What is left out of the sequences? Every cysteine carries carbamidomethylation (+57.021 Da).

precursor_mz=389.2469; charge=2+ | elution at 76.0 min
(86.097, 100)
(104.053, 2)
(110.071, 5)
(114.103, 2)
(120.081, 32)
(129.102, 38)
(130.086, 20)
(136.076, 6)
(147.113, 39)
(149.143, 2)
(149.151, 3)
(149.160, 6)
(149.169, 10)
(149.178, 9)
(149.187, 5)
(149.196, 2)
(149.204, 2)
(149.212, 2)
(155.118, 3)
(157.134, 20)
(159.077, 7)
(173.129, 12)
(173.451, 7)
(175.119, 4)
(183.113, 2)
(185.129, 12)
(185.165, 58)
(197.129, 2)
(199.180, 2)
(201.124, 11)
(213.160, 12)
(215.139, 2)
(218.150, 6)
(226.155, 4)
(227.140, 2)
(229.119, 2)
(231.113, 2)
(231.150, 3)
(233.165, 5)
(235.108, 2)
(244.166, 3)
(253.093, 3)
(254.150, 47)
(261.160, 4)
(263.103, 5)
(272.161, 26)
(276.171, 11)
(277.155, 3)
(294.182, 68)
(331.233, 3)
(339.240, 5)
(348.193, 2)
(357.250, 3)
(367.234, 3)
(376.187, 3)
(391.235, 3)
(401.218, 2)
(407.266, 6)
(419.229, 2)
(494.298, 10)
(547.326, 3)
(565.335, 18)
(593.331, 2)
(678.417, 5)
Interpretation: VLASIFK (99%)
Modifications: none
Theoretical neutral mass: 776.4796 Da
Precursor mass error: -0.5 ppm
Peak assignments:
- y1, 147.113
- y2, 294.182
- y3, 407.266
- y4, 494.298
- y5, 565.335
- y6, 678.417
- b2, 213.160
- y1-H2O, 129.102
- y1-NH3, 130.086
- y2-H2O, 276.171
- y2-NH3, 277.155
- y5-H2O, 547.326
- a2, 185.165
- internal-LA-CO, 157.134
- internal-AS, 159.077
- internal-SI-CO, 173.129
- internal-SI-H2O, 183.113
- internal-LA, 185.129
- internal-SI, 201.124
- internal-IF-CO, 233.165
- internal-LAS-H2O, 254.150
- internal-IF, 261.160
- internal-LAS, 272.161
- internal-SIF, 348.193
- internal-ASIF, 419.229
- Imm-L/I, 86.097
- Imm-F, 120.081

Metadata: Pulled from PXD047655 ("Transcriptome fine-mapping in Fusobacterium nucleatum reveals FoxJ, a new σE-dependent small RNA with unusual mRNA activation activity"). The sample is from Fusobacterium nucleatum subsp. nucleatum ATCC 23726. Conditions of this sample: strain: ATCC 23726; material: cells; genome: NZ_CP028109.1. Peptides were generated by digestion with trypsin. The mass spectrometer used was Orbitrap Fusion, with HCD as the fragmentation method.